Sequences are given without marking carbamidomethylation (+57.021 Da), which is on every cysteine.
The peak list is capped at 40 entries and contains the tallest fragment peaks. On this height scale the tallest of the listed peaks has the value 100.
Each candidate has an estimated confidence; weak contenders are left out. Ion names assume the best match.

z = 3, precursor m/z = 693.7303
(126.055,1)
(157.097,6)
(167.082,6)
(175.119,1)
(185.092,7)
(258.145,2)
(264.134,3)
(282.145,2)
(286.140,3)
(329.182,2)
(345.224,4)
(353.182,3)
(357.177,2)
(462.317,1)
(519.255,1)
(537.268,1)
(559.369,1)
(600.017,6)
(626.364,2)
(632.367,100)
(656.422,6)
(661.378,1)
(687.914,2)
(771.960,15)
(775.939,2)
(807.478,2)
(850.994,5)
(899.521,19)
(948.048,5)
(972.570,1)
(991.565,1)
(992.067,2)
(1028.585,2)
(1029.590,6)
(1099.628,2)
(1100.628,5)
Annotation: a2 (157.097), b2-H2O (167.082), y1 (175.119), b2 (185.092), b3-H2O (264.134), b3 (282.145), internal DVA (286.140), y3 (345.224), internal PPSA (353.182), b6-H2O (519.255), b6 (537.268), y18^3+ (600.017), y19^3+ (632.367), y20^3+ (661.378), y13^2+ (687.914), y15^2+ (771.960), y16^2+ (807.478), y17^2+ (850.994), y18^2+ (899.521), y19^2+ (948.048), y20^2+ (991.565), y20^2+ 13C (992.067)
Suggested sequence: PSPPSAPAPALVPLRAPDVAR
Chance of being right: 90%
Competing matches: -
Mass error: +2.6 ppm
Species: Homo sapiens
Precursor neutral mass: 2078.169 Da
Residues whose order the peaks leave open: P7-A8, P9-D18, V19-A20

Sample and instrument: Source organism: Homo sapiens. Recorded for this sample: material: cells; strain: 143B.TK- and its rho0 derivative (mixed); method: SILAC labelling, Q Exactive; silac mix: rho0 cells versus parental 143B.TK- cells. How were the ions fragmented? By HCD.